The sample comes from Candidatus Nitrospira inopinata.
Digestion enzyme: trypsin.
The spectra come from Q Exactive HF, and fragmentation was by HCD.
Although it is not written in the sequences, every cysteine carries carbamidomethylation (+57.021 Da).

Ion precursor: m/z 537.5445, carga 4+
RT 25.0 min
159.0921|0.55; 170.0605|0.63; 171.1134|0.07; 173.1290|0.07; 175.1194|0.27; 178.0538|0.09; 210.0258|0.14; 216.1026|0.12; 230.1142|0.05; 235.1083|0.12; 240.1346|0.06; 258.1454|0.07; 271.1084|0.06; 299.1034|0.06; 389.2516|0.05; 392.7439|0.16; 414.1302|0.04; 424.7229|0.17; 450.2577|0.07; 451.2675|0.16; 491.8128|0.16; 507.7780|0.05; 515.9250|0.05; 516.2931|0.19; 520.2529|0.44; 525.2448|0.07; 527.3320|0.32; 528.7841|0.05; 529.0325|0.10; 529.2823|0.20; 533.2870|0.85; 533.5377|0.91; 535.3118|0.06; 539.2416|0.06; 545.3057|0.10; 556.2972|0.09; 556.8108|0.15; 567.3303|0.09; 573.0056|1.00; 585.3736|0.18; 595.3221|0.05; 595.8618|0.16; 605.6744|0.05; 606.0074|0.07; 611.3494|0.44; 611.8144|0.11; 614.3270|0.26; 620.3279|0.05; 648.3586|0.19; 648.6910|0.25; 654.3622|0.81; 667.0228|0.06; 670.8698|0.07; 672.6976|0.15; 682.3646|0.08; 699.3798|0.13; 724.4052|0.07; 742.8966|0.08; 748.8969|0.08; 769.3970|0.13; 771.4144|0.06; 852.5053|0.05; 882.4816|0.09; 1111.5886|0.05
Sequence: WEDIRQEHAIQRPVTLR
Reliability: very high
Molecular formula: C94H151N31O27; Error: +4.3 ppm; Share of listed intensity explained: 51%; Backbone bonds with an ion: 11 of 16; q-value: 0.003; From protein: Molybdopterin molybdenumtransferase (moeA, A0A0S4KUD7); Protein positions: 68-84; Species: Candidatus Nitrospira; Measured neutral mass: 2146.149 Da
Identified fragments:
573.0056	y14^3
533.5377	precursor-17^4 iso1
533.2870	precursor-17^4
654.3622	y16^3
159.0921	W immonium
611.3494	y15^3
527.3320	y9^2
175.1194	y1
585.3736	y5
595.8618	y10^2
491.8128	y8^2
724.4052	y12^2
539.2416	b8-17^2
535.3118	y13^3
852.5053	y7-17
389.2516	y3